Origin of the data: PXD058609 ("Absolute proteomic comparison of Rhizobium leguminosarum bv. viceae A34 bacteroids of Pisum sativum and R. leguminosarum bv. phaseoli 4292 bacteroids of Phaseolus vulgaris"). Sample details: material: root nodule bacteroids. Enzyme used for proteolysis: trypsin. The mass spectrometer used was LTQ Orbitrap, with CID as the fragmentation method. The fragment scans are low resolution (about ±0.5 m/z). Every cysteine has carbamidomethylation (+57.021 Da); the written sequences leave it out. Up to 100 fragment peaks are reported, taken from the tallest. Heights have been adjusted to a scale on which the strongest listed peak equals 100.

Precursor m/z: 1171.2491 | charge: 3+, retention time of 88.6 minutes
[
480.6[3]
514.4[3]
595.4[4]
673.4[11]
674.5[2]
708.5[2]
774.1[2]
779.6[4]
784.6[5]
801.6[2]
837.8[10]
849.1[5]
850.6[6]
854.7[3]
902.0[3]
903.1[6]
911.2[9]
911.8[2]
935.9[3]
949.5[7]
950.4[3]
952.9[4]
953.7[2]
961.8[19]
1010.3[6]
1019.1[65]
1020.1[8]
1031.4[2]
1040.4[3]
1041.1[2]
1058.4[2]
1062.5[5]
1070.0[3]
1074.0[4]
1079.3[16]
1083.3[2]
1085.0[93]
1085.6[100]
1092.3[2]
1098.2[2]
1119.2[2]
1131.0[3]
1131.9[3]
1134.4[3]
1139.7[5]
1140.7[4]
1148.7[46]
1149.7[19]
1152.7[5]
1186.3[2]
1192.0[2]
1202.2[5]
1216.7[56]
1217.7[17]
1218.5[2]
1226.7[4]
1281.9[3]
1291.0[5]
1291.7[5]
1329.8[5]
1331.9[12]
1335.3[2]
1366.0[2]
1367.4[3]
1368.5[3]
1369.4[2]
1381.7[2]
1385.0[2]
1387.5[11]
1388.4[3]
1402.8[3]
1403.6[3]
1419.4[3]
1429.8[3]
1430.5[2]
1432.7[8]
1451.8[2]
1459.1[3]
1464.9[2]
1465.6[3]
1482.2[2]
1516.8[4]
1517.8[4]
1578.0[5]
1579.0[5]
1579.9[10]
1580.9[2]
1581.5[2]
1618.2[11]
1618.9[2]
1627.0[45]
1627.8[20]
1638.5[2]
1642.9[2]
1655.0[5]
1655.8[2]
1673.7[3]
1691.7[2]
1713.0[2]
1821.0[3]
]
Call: MQPPEAYDKWTTNELKFTDPAVVAAIDEFGK
Estimated confidence: 99%
Mods: none; Molecular formula: C160H239N37O50S; Error: +6.8 ppm; Intensity explained: 46%; Cleavages seen: 17 of 30; Stretches of unproven order: M1-Q2, P3-A6, Y7-K9, W10-T11, T12-E14, T18-D19, P20-V22, G30-K31
Fragment assignments: y5 595.4, y6 708.5, y7 779.6, y8 850.6, y16++ 854.7, y17++ 911.2, y9 949.5, y9 M+1 950.4, y29-H2O+++ or y29-NH3+++ 1079.3, y20++ 1083.3, y29+++ 1085.0, b19++ 1148.7, y12 1216.7, y12 M+1 1217.7, y22++ 1226.7, b23++ or y13 1331.9, b24++ 1367.4, b25++ 1402.8, y25++ 1429.8, y14 1432.7, b27++ 1516.8, y15 1579.9, y15 M+1 1580.9, b28++ 1581.5, y29-H2O++ 1618.2, y29++ 1627.0, b29++ 1655.0, b14 1691.7, y17 1821.0